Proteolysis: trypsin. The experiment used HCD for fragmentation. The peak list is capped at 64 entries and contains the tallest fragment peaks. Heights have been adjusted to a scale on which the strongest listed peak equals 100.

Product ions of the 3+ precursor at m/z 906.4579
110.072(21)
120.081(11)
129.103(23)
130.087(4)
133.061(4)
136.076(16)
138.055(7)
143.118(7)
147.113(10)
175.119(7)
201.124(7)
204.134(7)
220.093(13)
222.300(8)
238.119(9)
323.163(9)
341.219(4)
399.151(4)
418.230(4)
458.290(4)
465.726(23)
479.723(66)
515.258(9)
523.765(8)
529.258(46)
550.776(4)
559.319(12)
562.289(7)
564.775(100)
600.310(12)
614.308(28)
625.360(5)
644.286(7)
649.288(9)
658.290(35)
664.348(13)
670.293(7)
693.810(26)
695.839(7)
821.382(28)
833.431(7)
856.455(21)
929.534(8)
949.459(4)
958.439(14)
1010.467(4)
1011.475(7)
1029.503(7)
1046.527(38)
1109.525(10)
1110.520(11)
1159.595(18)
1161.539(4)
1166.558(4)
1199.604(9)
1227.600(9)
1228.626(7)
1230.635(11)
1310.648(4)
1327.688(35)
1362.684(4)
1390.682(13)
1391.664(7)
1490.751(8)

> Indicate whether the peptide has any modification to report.
Yes, deamidation on N15.

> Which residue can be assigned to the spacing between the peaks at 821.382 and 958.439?
The gap amounts to 137.057; the matching residue is histidine (H) at residue mass 137.059.

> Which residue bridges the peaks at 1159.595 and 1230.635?
The peaks are 71.040 apart, matching alanine (A) with residue mass 71.037.

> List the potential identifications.
IRYESGDHVAVYPAN(deam)DSALVNQLGK - almost certain

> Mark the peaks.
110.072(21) imm(H)
120.081(11) ?
129.103(23) y1-H2O
130.087(4) y1-NH3
133.061(4) ?
136.076(16) imm(Y)
138.055(7) ?
143.118(7) ?
147.113(10) y1
175.119(7) ?
201.124(7) ?
204.134(7) y2
220.093(13) ?
222.300(8) ?
238.119(9) ?
323.163(9) ?
341.219(4) ?
399.151(4) int PAN(deam)D
418.230(4) ?
458.290(4) ?
465.726(23) ?
479.723(66) b8 2+
515.258(9) ?
523.765(8) ?
529.258(46) b9 2+
550.776(4) ?
559.319(12) y5
562.289(7) ?
564.775(100) b10 2+
600.310(12) ?
614.308(28) b11 2+
625.360(5) ?
644.286(7) ?
649.288(9) ?
658.290(35) ?
664.348(13) y13 2+
670.293(7) ?
693.810(26) ?
695.839(7) b12 2+
821.382(28) b7
833.431(7) ?
856.455(21) ?
929.534(8) y9
949.459(4) ?
958.439(14) b8
1010.467(4) ?
1011.475(7) ?
1029.503(7) ?
1046.527(38) ?
1109.525(10) ?
1110.520(11) b10-H2O
1159.595(18) y11
1161.539(4) ?
1166.558(4) ?
1199.604(9) ?
1227.600(9) b11
1228.626(7) ?
1230.635(11) y12
1310.648(4) y13-NH3
1327.688(35) y13
1362.684(4) a12
1390.682(13) b12
1391.664(7) ?
1490.751(8) y14